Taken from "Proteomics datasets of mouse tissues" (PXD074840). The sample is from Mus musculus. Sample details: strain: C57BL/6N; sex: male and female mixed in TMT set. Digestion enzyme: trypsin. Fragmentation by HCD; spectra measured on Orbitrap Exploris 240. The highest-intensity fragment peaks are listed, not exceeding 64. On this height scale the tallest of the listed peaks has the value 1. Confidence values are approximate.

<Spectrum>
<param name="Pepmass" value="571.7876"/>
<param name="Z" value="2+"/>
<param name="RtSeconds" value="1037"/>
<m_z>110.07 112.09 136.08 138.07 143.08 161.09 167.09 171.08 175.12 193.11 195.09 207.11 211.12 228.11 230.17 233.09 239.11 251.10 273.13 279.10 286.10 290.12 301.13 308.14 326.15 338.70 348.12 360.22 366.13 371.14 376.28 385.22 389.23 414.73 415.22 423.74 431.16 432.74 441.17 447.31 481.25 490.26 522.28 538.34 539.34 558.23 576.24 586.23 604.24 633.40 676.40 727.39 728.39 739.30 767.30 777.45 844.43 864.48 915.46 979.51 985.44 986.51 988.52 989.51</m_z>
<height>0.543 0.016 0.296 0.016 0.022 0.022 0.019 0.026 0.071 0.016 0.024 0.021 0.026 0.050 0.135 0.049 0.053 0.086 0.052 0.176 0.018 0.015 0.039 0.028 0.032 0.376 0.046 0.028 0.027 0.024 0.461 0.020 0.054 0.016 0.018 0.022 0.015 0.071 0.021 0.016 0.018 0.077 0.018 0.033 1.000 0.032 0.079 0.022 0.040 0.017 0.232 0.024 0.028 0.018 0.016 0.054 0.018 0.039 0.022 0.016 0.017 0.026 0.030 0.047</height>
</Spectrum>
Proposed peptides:
#1 YDSTHYK[+229.1629] - 99%
Mods: a TMT 6/10/11-plex tag on K7
Error: -0.0 ppm
Explained intensity: 76%
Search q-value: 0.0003
Source protein: Aldo-keto reductase family 1 member A1 (Akr1a1, Q9JII6)
Neutral mass: 1141.561 Da
Order not shown by the fragments: none
Peak identities:
110.07,immonium H
136.08,immonium Y
211.12,int(TH-CO)
230.17,intact tag
239.11,int(TH)
251.10,a2
273.13,int(HY-CO)
279.10,b2
301.13,int(HY)
308.14,int(STH-H2O)
326.15,int(STH)
348.12,b3-H2O
366.13,b3
376.28,y1
389.23,y4^2
423.74,y5-H2O^2
432.74,y5^2
441.17,int(DSTH)
481.25,y6-H2O^2
490.26,y6^2
539.34,y2
576.24,a5
586.23,b5-H2O
604.24,b5
676.40,y3
739.30,a6
767.30,b6
777.45,y4
864.48,y5
979.51,y6